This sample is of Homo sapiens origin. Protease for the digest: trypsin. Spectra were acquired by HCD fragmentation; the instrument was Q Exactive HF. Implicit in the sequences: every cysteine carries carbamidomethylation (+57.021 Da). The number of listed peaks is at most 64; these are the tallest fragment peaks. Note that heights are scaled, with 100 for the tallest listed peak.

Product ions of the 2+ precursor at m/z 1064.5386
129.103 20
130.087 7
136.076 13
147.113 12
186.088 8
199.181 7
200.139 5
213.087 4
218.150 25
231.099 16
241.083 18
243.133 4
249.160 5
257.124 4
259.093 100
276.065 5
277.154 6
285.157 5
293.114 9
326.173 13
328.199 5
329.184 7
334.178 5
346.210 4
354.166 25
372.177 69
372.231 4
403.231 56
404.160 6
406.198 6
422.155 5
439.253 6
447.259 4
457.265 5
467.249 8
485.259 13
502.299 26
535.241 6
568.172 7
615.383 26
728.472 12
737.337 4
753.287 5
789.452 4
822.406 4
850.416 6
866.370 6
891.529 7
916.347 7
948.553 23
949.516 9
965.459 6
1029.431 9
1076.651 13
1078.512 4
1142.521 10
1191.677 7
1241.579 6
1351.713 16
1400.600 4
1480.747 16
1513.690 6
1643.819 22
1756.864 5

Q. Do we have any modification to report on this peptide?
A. No modifications to list.

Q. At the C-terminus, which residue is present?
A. Lysine (K)

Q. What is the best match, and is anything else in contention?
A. EEIIYECDKGYILVGQAK (confidence 0.99)

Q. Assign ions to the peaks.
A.
mz,ion
129.103,y1-H2O
130.087,y1-NH3
136.076,Y immonium
147.113,y1
186.088,int(GQ)
200.139,y2-H2O
218.150,y2
231.099,a2
241.083,b2-H2O
243.133,int(EI)
249.160,int(IY-CO)
257.124,int(GQA)
259.093,b2
276.065,int(CD)
277.154,int(IY)
285.157,int(VGQ)
293.114,int(YE)
328.199,y3-H2O
329.184,y3-NH3
334.178,int(GYI)
346.210,y3
354.166,b3-H2O
372.177,b3
403.231,y4
404.160,int(CDK)
406.198,int(IYE)
447.259,int(GYIL)
457.265,a4
467.249,b4-H2O
485.259,b4
502.299,y5
568.172,int(YECD)
615.383,y6
728.472,y7
822.406,y14++
891.529,y8
948.553,y9
1076.651,y10
1191.677,y11
1351.713,y12
1400.600,b11
1480.747,y13
1513.690,b12
1643.819,y14

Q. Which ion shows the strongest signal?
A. Ion: b2. m/z: 259.093. Corresponds to the first 2 residues (EE), charge 1+.

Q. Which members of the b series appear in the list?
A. b2, b3, b4, b11 and b12.